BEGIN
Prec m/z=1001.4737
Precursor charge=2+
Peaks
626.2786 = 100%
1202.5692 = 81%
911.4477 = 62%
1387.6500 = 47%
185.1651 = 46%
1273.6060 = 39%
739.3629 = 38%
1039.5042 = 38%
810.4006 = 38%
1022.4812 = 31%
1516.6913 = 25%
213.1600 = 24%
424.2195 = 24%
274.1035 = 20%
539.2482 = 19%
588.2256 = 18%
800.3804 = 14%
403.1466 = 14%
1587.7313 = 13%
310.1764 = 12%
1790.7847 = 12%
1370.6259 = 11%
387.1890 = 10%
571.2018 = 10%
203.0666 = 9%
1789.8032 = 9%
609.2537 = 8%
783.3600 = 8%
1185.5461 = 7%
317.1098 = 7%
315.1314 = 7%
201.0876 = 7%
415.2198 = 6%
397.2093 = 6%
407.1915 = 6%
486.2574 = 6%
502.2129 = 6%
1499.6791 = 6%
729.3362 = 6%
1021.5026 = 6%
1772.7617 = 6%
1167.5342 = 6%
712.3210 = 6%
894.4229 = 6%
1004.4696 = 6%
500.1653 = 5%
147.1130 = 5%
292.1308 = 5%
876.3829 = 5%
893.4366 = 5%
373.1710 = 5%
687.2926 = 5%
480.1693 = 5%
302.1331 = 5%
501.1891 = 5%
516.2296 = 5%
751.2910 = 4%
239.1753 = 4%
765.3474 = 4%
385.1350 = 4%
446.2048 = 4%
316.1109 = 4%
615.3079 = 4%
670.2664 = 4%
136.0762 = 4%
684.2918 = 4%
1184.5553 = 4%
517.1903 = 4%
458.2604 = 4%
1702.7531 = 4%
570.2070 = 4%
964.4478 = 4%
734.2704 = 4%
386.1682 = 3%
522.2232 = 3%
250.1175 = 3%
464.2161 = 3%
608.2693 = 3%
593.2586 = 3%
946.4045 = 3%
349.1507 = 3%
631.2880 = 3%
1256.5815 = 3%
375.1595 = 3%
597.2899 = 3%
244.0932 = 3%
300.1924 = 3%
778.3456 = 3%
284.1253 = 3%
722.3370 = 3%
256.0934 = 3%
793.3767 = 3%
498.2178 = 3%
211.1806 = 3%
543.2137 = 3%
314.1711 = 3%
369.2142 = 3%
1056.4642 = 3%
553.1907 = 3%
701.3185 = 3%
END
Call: LVSDAENAYQTAISDNYK (confident)
Mass error: +0.1 ppm | Share of listed intensity explained: 84% | Backbone bonds with an ion: 16 of 17 | From protein: F-actin-capping protein subunit alpha (LOC113502320, A0A7E5WH02) | Location: 235-252 | Taxon: Trichoplusia ni | Precursor neutral mass: 2000.933 Da
Annotated peaks: y_5 at 626.2786 | y_10 at 1202.5692 | y_8 at 911.4477 | y_12 at 1387.6500 | a_2 at 185.1651 | y_11 at 1273.6060 | y_6 at 739.3629 | y_9 at 1039.5042 | y_7 at 810.4006 | y_9-NH3 at 1022.4812 | y_13 at 1516.6913 | b_2 at 213.1600 | y_3 at 424.2195 | internal SDA at 274.1035 | y_4 at 539.2482 | b_8 at 800.3804 | internal SDAE at 403.1466 | y_14 at 1587.7313 | y_2 at 310.1764 | y_12-NH3 at 1370.6259 | internal AISD at 387.1890 | internal SD at 203.0666 | y_16 at 1789.8032 | y_5-NH3 at 609.2537 | b_8-NH3 at 783.3600 | y_10-NH3 at 1185.5461 | internal SDN at 317.1098 | internal AEN at 315.1314 | internal AE at 201.0876 | b_4 at 415.2198 | b_4-H2O at 397.2093 | y_3-NH3 at 407.1915 | b_5 at 486.2574 | y_13-NH3 at 1499.6791 | b_7 at 729.3362 | y_9-H2O at 1021.5026 | y_16-NH3 at 1772.7617 | b_7-NH3 at 712.3210 | y_8-NH3 at 894.4229 | y_1 at 147.1130 | internal YQ at 292.1308 | y_8-H2O at 893.4366 | internal VSDA at 373.1710 | internal SDNY at 480.1693 | internal VSD at 302.1331 | imm Y at 136.0762 | y_10-H2O at 1184.5553 | a_5 at 458.2604 | y_15 at 1702.7531 | internal AENA at 386.1682 | y_4-NH3 at 522.2232 | internal AYQT at 464.2161 | y_5-H2O at 608.2693 | internal NAY at 349.1507 | y_11-NH3 at 1256.5815 | b_6-H2O at 597.2899 | internal EN at 244.0932 | b_3 at 300.1924 | internal VSD-H2O at 284.1253 | y_6-NH3 at 722.3370 | internal SDA-H2O at 256.0934 | y_7-NH3 at 793.3767

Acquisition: Species listed for the study: Spodoptera frugiperda and Trichoplusia ni. Sample details: strain: High Five; material: cells; extract: tryptic peptides, high pH reversed-phase prefractionated; method: MaxQuant Andromeda peak list, HCD FTMS. Protease: trypsin. Fragment m/z values are singly charged equivalents where a charge could be assigned, and as recorded otherwise.